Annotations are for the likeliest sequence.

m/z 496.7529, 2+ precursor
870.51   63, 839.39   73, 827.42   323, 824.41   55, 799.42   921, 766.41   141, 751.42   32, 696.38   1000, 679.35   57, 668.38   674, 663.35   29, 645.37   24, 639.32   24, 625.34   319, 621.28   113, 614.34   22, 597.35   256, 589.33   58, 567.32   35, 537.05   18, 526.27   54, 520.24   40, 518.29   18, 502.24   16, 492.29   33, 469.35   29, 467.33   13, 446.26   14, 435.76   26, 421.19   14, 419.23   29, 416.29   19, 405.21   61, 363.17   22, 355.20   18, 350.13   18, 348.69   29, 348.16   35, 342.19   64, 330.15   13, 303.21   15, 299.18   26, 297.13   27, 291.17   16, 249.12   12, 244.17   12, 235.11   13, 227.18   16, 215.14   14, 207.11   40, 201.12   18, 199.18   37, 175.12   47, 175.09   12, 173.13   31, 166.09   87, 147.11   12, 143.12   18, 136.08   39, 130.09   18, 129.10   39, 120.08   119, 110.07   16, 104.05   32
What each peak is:
166.09,y1
297.13,y2
342.19,b3
526.27,b5
625.34,b6
696.38,b7
348.69,b7++
827.42,b8
679.35,b7-NH3
405.21,b8-H2O++
597.35,a6
668.38,a7
799.42,a8
355.20,internal PSVA
104.05,immonium M
120.08,immonium F
Match: ANRPSVAMF, probability 99%
Mods: none | Elemental formula: C43H69N13O12S | Monoisotopic mass: 991.4909 Da | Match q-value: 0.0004 | Order not shown by the fragments: A1-R3, P4-S5

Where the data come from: This one is from Polytomella sp. SAG 198.80. Sample conditions: strain: SAG 198.80; material: cells; medium: HBP medium with butyrate (1 gC/L); time: exponential growth phase. Digestion of the proteins employed trypsin. Measured on Q Exactive HF.